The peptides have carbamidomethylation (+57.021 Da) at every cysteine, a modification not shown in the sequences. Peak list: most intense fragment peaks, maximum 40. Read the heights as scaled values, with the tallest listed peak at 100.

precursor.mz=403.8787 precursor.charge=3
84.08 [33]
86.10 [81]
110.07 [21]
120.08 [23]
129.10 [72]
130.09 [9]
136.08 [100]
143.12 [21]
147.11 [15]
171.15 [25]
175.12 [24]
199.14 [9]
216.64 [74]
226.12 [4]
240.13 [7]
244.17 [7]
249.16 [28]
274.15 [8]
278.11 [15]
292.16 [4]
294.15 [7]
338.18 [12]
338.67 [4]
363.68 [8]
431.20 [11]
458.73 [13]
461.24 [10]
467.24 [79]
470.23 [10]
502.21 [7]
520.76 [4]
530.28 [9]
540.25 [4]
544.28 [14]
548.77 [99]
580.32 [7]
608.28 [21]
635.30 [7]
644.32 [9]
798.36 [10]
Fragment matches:
mz,ion
175.12,y1 +R
216.64,y3++ +TR
274.15,y4++ +D
338.67,y5++ +E
467.24,y7++ +KE
548.77,y8++ +Y
458.73,y7-NH3++
540.25,y8-NH3++
431.20,b7-H2O++
249.16,a2
292.16,int YK
502.21,int KEED
84.08,immonium K-NH3
86.10,immonium L/I
136.08,immonium Y
Potential peptides:
  IYKEEDTRR 99%
Precursor mass error: -0.6 ppm; Matched intensity: 61%; Bonds covered: 6 of 8; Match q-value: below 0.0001; Order not shown by the fragments: K3-E4, T7-R8

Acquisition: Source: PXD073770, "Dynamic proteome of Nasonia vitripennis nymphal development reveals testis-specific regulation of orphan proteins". Species sampled: Nasonia vitripennis. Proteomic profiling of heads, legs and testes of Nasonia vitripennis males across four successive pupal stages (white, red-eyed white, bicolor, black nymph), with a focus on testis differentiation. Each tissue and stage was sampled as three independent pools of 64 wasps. The proteins were cleaved with trypsin. Instrument: Q Exactive HF.